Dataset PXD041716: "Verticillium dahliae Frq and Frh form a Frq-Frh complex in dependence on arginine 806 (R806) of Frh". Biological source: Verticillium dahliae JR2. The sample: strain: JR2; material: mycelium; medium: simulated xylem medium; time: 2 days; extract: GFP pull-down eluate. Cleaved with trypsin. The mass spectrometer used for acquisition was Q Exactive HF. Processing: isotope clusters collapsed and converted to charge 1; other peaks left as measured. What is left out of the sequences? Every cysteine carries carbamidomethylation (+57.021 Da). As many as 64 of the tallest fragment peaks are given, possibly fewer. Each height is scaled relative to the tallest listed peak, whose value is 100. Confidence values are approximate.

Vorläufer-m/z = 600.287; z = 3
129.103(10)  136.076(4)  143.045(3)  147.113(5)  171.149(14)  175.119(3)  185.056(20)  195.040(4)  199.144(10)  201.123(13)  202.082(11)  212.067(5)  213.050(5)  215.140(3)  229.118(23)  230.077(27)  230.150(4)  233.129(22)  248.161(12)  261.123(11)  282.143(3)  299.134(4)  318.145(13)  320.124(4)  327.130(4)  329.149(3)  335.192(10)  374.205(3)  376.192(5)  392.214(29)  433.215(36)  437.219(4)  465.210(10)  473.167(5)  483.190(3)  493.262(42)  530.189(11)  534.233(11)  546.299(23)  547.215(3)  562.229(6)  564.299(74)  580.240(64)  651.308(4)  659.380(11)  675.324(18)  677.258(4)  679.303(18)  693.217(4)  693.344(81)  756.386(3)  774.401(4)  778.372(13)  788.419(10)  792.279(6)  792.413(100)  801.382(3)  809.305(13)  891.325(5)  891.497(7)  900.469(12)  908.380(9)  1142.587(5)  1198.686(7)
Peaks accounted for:
- y1, 147.113
- y2, 248.161
- y3, 335.192
- y4, 392.214
- y5, 493.262
- y6, 564.299
- y7, 693.344
- y8, 792.413
- b2, 230.077
- b3, 327.130
- b5, 547.215
- b7, 809.305
- b8, 908.380
- y1-H2O, 129.103
- y2-H2O, 230.150
- y4-H2O, 374.205
- y8-H2O, 774.401
- b2-H2O, 212.067
- b2-NH3, 213.050
- b4-NH3, 473.167
- b5-NH3, 530.189
- b6-NH3, 677.258
- b7-NH3, 792.279
- a2, 202.082
- a3, 299.134
- internal VV-CO, 171.149
- internal VV, 199.144
- internal VE-CO, 201.123
- internal VE, 229.118
- internal PY-CO, 233.129
- internal PY, 261.123
- internal PYG, 318.145
- internal GFD, 320.124
- internal YGFD, 483.190
- internal PYGFD, 580.240
- Y immonium, 136.076
Sequence: DNPYGFDVVVEATGSTK (99%)
Mods: none | Chemical formula: C79H119N19O29 | Calculated mass: 1797.8421 Da | Intensity explained: 72% | Backbone bonds with an ion: 13 of 16 | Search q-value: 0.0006 | Protein's organism: Verticillium dahliae